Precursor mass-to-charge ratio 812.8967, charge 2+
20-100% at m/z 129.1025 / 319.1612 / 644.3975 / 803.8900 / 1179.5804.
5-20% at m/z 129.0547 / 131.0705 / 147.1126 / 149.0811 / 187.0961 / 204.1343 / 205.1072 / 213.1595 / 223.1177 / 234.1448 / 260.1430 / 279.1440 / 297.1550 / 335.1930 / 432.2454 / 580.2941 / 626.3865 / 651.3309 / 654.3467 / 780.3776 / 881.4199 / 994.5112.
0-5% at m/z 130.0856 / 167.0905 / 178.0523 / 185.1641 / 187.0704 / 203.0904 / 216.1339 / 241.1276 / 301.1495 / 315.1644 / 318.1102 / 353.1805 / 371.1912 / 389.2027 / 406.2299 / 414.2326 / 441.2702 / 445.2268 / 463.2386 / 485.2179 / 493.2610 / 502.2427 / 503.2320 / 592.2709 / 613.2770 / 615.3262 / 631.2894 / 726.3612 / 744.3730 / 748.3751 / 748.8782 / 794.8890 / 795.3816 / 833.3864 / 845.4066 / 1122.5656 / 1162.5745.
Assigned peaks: {"y1-H2O": 129.10, "y1-NH3": 130.09, "y1": 147.11, "b2": 187.07, "y2-H2O": 216.13, "y2": 234.14, "b3": 318.11, "y3": 335.19, "y4-NH3": 389.20, "y4": 406.23, "b5-H2O": 485.22, "y5": 493.26, "b5": 503.23, "y6": 580.29, "b6-H2O": 613.28, "b6": 631.29, "y7": 651.33, "y13(2+)": 654.35, "b7-H2O": 726.36, "b7": 744.37, "y15(2+)": 748.38, "y15(2+) iso1": 748.88, "y8": 780.38, "prec-H2O(2+)": 803.89, "y9": 881.42, "y10": 994.51, "y11": 1122.57, "y12-NH3": 1162.57, "y12": 1179.58}
Assignment: EGMKGQLTEASSATSK
Chance of being right: 0.99
Precursor error: +0.9 ppm | Bond coverage: 15 of 15 | Neutral mass: 1623.779 Da

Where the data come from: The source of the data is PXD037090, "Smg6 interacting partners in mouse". The biological material was derived from Mus musculus. Recorded for this sample: material: testis lysate; treatment: immunoprecipitation with anti-SMG7. The digestion used trypsin. The instrument in this experiment was LTQ Orbitrap Elite; ions were fragmented by HCD.